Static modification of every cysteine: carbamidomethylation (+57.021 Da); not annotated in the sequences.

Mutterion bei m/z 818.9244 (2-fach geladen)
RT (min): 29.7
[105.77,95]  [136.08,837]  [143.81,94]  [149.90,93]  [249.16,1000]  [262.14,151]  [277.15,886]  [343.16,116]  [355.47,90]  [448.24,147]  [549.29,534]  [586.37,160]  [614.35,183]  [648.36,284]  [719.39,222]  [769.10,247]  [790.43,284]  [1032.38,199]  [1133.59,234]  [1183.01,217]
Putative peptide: YLVENDLAAVTSVDK (99%)
Mods: none
Mass error: -0.8 ppm
Bonds covered: 7 of 14
From protein: NAD-dependent epimerase/dehydratase domain-containing protein (ACA1_208450, L8GYD3)
Residues: 23-37
Protein's organism: Acanthamoeba castellanii
Measured neutral mass: 1635.834 Da
Order taken from the database: Y1-L2, V3-L7, S12-V13, D14-K15
Annotation:
[105.77,95](unknown)  [136.08,837](Y immonium)  [143.81,94](unknown)  [149.90,93](unknown)  [249.16,1000](a2)  [262.14,151](y2)  [277.15,886](b2)  [343.16,116](int. VEN)  [355.47,90](unknown)  [448.24,147](y4)  [549.29,534](y5)  [586.37,160](unknown)  [614.35,183](unknown)  [648.36,284](y6)  [719.39,222](y7)  [769.10,247](unknown)  [790.43,284](y8)  [1032.38,199](unknown)  [1133.59,234](unknown)  [1183.01,217](unknown)

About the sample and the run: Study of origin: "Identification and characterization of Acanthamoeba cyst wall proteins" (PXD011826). The sample was prepared from Acanthamoeba castellanii str. Neff. Cysts bead-beaten, cyst walls purified on Percoll gradient and membrane filtration, reduced, alkylated, trypsin or chymotrypsin digestion; C18 nanoUPLC, 2-40% ACN gradient 40 or 90 min, Q Exactive or Q Exactive HF, data-dependent. Recorded for this sample: strain: Neff; material: purified mature cyst walls. Digested with trypsin.